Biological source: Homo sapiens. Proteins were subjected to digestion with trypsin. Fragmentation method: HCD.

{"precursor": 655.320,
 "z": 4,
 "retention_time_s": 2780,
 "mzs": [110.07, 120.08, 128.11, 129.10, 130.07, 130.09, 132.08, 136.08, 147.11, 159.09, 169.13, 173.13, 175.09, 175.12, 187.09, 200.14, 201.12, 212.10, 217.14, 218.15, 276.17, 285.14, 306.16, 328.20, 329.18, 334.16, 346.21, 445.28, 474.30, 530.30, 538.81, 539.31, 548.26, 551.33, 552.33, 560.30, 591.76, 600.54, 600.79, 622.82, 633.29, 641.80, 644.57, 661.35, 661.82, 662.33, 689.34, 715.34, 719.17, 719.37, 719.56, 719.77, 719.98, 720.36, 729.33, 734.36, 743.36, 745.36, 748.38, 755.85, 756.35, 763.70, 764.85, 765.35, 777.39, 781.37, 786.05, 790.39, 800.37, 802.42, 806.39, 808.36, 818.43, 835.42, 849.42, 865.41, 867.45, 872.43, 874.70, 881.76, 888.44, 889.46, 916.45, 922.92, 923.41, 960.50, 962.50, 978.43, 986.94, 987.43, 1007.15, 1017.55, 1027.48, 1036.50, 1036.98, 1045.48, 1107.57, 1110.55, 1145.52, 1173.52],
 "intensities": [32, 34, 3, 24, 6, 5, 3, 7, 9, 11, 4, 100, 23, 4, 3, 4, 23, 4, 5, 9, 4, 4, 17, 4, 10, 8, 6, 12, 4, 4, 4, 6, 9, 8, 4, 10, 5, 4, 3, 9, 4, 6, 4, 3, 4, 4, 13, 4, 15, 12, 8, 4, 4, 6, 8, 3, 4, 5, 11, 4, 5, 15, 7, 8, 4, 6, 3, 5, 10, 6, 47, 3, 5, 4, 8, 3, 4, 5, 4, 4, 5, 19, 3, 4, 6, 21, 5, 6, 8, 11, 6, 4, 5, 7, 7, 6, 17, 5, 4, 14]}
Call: SIQMMRQYTSFHFASLEDVQAK picked at isotope +1 - 0.90
Modifications: none
Formula: C115H177N31O35S2
Bonds covered: 13 of 21
Protein match: Serpin B3 (SERPINB3, P29508)
Residues: 209-230
Measured neutral mass: 2617.251 Da (M+1 peak)
Residues the ladder does not order: S1-I2, M4-Y8, T9-F11, S15-L16
Peak annotations: y1 = 147.11, y2 = 218.15, y3 = 346.21, y4 = 445.28, y5 = 560.30, y6 = 689.34, y8 = 889.46, y9 = 960.50, y10 = 1107.57, y11++ = 622.82, y14++ = 790.39, y19+++ = 763.70, y20+++ = 806.39, b2 = 201.12, b3 = 329.18, b12++ = 755.85, y1-H2O = 129.10, y1-NH3 = 130.09, y2-H2O = 200.14, y3-H2O = 328.20, y8-NH3 = 872.43, a2 = 173.13, internal FH = 285.14, Imm-H = 110.07, Imm-F = 120.08, Imm-Y = 136.08, b12++ 13C = 756.35